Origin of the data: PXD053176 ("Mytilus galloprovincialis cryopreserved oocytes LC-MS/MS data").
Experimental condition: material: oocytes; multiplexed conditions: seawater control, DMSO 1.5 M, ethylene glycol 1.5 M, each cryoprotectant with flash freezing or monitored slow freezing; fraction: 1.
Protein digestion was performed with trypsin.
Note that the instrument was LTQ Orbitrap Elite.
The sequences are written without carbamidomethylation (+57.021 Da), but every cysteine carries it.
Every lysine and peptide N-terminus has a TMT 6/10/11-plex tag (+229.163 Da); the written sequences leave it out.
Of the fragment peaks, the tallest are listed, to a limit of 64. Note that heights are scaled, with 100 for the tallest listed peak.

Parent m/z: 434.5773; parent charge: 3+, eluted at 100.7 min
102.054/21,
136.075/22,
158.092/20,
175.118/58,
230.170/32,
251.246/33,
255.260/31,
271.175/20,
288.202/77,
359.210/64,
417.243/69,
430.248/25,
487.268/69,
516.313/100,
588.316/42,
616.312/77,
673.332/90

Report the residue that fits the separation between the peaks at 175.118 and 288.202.
A difference of 113.084 is observed; it matches leucine or isoleucine (L/I), residue mass 113.084.

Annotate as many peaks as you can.
y1 (175.12); y2 (288.20); y3 (417.24); y4 (516.31); b1 (359.21); b2 (430.25); b3 (487.27); b4 (616.31); b5 (673.33); y1-NH3 (158.09); y2-NH3 (271.18); a4 (588.32); immonium E (102.05); intact tag (230.17)

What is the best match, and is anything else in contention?
EAGEGLVELR (prob. 99%)